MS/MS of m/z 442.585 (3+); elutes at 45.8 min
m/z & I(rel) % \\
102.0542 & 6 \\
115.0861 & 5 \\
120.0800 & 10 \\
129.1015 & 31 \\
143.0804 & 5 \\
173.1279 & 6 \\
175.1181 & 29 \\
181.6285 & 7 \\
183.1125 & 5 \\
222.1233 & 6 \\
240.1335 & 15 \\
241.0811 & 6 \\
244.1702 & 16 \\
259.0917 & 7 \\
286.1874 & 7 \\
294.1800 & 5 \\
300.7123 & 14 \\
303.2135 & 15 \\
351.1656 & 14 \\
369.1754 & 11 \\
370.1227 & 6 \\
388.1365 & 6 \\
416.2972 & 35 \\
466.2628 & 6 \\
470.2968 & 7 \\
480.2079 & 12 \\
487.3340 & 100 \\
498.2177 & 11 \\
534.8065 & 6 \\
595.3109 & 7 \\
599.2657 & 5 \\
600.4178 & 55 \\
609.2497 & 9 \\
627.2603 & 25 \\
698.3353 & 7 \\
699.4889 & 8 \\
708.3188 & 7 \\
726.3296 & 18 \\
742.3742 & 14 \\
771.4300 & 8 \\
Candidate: [Gln->pyro-Glu]-QKEEEVLALKR
ID confidence: confident
Elemental formula: C58H100N16O19 | Monoisotopic mass: 1324.7351 Da | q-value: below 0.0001
Peak annotations: 175.1181 (y1); 303.2135 (y2); 416.2972 (y3); 487.3340 (y4); 244.1702 (y4^2); 600.4178 (y5); 300.7123 (y5^2); 699.4889 (y6); 240.1335 (b2); 369.1754 (b3); 498.2177 (b4); 627.2603 (b5); 726.3296 (b6); 286.1874 (y2-NH3); 534.8065 (y9-H2O^2); 222.1233 (b2-H2O); 351.1656 (b3-H2O); 480.2079 (b4-H2O); 609.2497 (b5-H2O); 708.3188 (b6-H2O); 599.2657 (a5); 698.3353 (a6); 241.0811 (EE-H2O internal); 259.0917 (EE internal); 370.1227 (EEE-H2O internal); 388.1365 (EEE internal); 102.0542 (imm(E))

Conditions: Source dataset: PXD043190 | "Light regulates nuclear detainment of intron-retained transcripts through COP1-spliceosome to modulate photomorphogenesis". Species: Arabidopsis thaliana. Conditions of this sample: genotype: DCS1 overexpression (YFP tag); treatment: immunoprecipitation bait DCS1 (YFP tag). Digested with trypsin. Fragmentation: HCD; instrument: Orbitrap Fusion.